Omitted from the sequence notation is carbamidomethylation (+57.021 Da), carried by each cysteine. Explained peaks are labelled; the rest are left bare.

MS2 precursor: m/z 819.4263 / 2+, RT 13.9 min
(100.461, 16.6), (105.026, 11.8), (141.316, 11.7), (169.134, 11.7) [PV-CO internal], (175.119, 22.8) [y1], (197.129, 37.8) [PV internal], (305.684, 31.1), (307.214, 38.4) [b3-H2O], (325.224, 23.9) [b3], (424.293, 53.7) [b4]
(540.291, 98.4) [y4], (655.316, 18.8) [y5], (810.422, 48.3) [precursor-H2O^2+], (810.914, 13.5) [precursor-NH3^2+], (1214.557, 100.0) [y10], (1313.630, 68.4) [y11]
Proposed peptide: KPVVGQCTIDHLDR
Confidence: 90%
Chemical formula: C69H116N22O22S | Monoisotopic mass: 1636.8355 Da | Explained intensity: 88% | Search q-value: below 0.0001 | Species: Mus musculus

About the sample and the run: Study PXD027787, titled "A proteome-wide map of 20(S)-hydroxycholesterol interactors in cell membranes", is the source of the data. The sample analysed here came from Mus musculus. Proteins were cut into peptides with trypsin. Fragmentation = HCD.